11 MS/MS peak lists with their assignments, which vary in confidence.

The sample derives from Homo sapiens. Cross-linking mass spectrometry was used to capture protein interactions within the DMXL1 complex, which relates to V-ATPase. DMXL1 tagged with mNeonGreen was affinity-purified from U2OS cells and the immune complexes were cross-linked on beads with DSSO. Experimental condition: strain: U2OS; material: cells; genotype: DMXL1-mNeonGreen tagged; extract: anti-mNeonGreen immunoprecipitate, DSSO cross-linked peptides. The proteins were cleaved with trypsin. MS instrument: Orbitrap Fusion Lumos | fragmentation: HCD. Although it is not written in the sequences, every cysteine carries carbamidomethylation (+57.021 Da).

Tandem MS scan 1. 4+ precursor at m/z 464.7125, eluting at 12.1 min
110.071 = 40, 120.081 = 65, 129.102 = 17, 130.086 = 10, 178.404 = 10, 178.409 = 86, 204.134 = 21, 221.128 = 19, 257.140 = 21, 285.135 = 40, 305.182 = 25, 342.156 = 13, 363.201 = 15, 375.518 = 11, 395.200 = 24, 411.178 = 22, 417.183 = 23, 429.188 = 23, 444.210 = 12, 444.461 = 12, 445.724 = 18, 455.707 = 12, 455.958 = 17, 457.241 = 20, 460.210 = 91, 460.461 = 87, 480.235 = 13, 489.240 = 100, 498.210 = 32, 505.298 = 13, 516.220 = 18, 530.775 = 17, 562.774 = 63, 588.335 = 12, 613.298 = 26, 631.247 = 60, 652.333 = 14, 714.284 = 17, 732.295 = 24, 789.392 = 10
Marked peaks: y2 (204.134) | y3 (305.182) | y5 (505.298) | y6 (652.333) | y7 (789.392) | y7^2 (395.200) | y8^2 (445.724) | y9^2 (489.240) | y10^2 (562.774) | y10^3 (375.518) | y11^2 (613.298) | b2 (285.135) | b3 (342.156) | b4 (429.188) | b5 (516.220) | b6 (631.247) | b7 (732.295) | y1-H2O (129.102) | y1-NH3 (130.086) | y6-CH4SO (588.335) | y7-CH4SO^2 (363.201) | y9-CH4SO^2 (457.241) | y9-H2O^2 (480.235) | y10-CH4SO^2 (530.775) | b4-H2O (411.178) | b5-H2O (498.210) | b7-H2O (714.284) | a2 (257.140) | p-H2O^4 (460.210) | p-NH3^4 (460.461) | immonium H (110.071) | immonium F (120.081)
Peptide call: HFGSSDTFSTHM[Oxidation]SLTGK, 99%
Explained intensity: 84%; Taxon: Homo sapiens; Neutral mass: 1854.821 Da; Residues whose order the peaks leave open: H1-F2, S13-L14, G16-K17

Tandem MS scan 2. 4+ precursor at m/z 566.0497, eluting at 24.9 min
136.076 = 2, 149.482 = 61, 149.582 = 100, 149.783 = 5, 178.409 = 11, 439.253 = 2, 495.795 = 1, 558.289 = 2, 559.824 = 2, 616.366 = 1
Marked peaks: y8^2 (439.253) | y9^2 (495.795) | y10^2 (559.824) | y11^2 (616.366) | immonium Y (136.076)
Peptide call: TQAHSGSPTYLQLPPRPPGTR, 60%; else none of these, 40%
Neutral mass: 2260.170 Da

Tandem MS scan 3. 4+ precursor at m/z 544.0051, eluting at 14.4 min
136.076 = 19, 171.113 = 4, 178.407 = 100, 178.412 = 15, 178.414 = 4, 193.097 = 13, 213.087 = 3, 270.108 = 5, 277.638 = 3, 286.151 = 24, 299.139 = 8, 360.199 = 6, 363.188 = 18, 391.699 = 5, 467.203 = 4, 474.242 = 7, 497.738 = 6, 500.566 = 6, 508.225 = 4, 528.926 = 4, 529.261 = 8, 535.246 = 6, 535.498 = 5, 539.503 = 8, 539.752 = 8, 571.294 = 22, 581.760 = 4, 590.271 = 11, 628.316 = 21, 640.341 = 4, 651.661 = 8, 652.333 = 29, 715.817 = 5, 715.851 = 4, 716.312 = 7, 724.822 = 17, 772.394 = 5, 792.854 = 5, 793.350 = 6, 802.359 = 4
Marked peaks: y3 (360.199) | y4 (474.242) | y5 (571.294) | y5^2 (286.151) | y6 (628.316) | y7^2 (363.188) | y8^2 (391.699) | y10^2 (497.738) | b8^2 (467.203) | b10^2 (590.271) | b13^2 (724.822) | y5-NH3^2 (277.638) | b9-NH3^2 (508.225) | b10-NH3^2 (581.760) | b13-H2O^2 (715.817) | b13-NH3^2 (716.312) | b15-H2O^2 (792.854) | b15-NH3^2 (793.350) | p-H2O^4 (539.503) | p-NH3^4 (539.752) | internal-LG (171.113) | internal-PD (213.087) | internal-PDG (270.108)
Peptide call: QCEAHLGHVFPDGPGPNGQR, 90%
Explained intensity: 46%; Taxon: Homo sapiens; Neutral mass: 2171.991 Da; Residues whose order the peaks leave open: Q1-H8, V9-F10, P11-D12, G18-R20

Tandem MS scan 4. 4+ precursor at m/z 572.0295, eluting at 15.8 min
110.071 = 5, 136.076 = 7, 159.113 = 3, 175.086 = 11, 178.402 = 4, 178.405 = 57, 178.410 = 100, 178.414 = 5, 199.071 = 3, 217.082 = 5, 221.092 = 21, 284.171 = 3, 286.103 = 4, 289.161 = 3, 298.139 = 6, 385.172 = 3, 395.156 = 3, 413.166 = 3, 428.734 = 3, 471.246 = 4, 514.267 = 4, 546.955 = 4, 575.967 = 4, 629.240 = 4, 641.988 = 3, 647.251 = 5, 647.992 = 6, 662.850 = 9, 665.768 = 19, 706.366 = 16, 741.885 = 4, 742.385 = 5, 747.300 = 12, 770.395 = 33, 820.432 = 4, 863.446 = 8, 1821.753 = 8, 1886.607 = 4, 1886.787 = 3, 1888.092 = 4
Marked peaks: y2 (284.171) | y11^2 (662.850) | y12^2 (706.366) | y12^3 (471.246) | y13^2 (741.885) | y14^2 (770.395) | y15^3 (546.955) | y16^2 (863.446) | y16^3 (575.967) | y18^3 (647.992) | b6 (647.251) | b4-H2O (413.166) | b6-H2O (629.240) | a2 (217.082) | immonium H (110.071) | y13^2 M+1 (742.385)
Peptide call: EDVSESVGASGQRPVFCPVHK, 90%
Explained intensity: 29%; Taxon: Homo sapiens; Neutral mass: 2284.089 Da; Residues whose order the peaks leave open: E1-V3, S4-E5, G11-V19, H20-K21

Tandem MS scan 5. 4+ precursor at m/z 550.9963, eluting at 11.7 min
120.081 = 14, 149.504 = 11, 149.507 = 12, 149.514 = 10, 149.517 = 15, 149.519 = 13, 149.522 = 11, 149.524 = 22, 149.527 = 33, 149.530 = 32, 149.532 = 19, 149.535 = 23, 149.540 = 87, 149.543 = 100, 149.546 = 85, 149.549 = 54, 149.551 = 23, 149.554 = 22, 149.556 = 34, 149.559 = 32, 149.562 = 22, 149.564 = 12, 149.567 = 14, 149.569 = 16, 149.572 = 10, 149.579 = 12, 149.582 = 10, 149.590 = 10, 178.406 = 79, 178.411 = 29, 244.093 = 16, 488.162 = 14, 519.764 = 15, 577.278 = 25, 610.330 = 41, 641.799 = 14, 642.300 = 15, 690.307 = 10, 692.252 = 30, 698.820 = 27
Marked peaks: y5 (610.330) | y9^2 (519.764) | y10^2 (577.278) | y11^2 (641.799) | y12^2 (698.820) | b2 (244.093) | b4 (488.162) | b6 (692.252) | y12-NH3^2 (690.307) | immonium F (120.081) | y11^2 M+1 (642.300)
Peptide call: NEDEFGLNEDAEDLPHQTK, 90%
Explained intensity: 21%; Taxon: Homo sapiens; Neutral mass: 2199.956 Da; Residues whose order the peaks leave open: N1-E2, D3-E4, F5-G6, A11-L14, P15-K19

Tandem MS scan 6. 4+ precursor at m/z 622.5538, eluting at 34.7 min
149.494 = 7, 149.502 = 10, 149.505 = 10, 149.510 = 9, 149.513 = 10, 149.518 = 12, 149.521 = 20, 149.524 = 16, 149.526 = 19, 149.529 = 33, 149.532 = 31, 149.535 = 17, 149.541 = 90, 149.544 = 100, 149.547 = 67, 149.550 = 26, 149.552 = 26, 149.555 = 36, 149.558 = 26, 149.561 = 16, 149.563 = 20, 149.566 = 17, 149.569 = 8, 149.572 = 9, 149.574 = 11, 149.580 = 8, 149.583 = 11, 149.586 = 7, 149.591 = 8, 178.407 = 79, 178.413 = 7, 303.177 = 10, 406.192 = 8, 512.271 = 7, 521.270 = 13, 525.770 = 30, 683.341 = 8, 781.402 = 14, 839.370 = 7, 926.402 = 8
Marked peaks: y2 (303.177) | y9^2 (525.770) | y12^2 (683.341) | y14^2 (781.402) | y14^3 (521.270) | b8 (839.370) | b9 (926.402)
Peptide call: SAM[Oxidation]AHDPISPVLSDPHLDAVDQR, 60%; else none of these, 40%
Neutral mass: 2486.186 Da

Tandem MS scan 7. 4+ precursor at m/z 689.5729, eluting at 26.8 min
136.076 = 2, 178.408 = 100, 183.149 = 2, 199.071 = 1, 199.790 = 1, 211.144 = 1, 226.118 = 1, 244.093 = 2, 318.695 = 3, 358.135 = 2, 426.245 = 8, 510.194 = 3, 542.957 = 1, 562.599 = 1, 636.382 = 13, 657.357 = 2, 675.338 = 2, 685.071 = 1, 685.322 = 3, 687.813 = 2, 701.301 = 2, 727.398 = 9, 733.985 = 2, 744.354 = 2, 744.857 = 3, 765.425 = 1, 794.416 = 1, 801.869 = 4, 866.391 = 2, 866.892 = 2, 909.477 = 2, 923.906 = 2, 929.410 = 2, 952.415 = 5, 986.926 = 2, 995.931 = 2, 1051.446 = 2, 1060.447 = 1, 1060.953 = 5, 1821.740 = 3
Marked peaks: y4 (426.245) | y6 (636.382) | y6^2 (318.695) | y7 (765.425) | y9 (909.477) | b3 (244.093) | b5 (510.194) | b13^2 (687.813) | b14^2 (744.354) | b15^2 (801.869) | b16^2 (866.391) | b17^2 (923.906) | b18^2 (952.415) | b19^2 (995.931) | b20^2 (1060.447) | b19-H2O^2 (986.926) | b20-H2O^2 (1051.446) | p-H2O^4 (685.071) | p-NH3^4 (685.322) | b14^2 M+1 (744.857) | b16^2 M+1 (866.892)
Peptide call: GGEHEPPSRPCGLLDEDGSEPLPGPR, 90%
Explained intensity: 32%; Taxon: Homo sapiens; Neutral mass: 2754.262 Da; Residues whose order the peaks leave open: G1-E3, H4-E5, P6-L13, P21-L22, P23-R26

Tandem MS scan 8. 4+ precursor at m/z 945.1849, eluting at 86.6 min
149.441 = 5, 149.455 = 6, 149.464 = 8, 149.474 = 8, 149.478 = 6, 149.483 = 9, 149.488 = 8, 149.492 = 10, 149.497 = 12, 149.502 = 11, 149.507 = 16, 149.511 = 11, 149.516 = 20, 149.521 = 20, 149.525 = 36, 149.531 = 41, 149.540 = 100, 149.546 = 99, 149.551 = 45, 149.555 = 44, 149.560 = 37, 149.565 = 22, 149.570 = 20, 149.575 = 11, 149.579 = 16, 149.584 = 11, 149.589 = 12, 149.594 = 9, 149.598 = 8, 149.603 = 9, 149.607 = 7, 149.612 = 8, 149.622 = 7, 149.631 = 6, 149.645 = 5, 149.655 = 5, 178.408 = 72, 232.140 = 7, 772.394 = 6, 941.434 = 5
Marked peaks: none
Peptide call: not identified
Neutral mass: 3776.710 Da

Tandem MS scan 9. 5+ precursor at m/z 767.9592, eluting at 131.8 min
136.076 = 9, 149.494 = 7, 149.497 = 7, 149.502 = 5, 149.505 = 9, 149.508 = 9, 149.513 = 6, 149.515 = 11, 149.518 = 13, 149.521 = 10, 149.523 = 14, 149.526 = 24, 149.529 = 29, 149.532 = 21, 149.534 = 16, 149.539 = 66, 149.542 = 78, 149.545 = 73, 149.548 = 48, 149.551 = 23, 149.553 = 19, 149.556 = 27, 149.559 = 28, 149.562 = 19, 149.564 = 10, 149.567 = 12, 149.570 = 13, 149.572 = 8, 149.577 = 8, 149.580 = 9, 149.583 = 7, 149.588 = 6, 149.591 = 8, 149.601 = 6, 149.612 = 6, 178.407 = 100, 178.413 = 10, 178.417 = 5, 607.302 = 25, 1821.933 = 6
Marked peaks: y5 (607.302) | immonium Y (136.076)
Peptide call: NADM[Oxidation]LFSIHPMDGSLLVWHVDWLDEYQPGMFR, 30%; else NADMLFSIHPM[Oxidation]DGSLLVWHVDWLDEYQPGMFR, 25%; else none of these, 45%
Neutral mass: 3834.760 Da

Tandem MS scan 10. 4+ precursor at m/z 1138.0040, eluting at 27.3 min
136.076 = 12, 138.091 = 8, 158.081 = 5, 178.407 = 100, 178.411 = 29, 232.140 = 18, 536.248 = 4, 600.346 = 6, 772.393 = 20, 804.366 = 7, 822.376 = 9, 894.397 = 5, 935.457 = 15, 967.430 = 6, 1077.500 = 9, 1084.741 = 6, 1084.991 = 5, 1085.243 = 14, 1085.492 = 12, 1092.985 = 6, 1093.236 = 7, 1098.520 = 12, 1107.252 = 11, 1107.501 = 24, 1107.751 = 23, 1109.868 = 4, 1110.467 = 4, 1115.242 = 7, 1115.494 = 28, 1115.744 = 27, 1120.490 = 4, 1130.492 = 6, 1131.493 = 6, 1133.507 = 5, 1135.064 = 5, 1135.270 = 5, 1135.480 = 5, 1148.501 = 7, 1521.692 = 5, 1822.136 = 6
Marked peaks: none
Peptide call: no reliable match
Neutral mass: 4547.987 Da

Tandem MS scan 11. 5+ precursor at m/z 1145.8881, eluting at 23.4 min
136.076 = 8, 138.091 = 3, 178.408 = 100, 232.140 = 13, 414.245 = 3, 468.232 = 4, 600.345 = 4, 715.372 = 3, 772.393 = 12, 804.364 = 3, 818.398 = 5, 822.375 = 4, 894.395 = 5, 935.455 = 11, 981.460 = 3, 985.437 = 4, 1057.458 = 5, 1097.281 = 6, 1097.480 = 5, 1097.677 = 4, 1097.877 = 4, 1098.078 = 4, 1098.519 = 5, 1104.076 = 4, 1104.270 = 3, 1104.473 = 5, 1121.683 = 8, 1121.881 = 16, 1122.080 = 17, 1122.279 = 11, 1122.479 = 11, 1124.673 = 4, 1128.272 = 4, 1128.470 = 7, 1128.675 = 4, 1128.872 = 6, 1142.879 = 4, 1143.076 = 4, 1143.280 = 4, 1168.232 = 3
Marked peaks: none
Peptide call: unidentified
Neutral mass: 5724.404 Da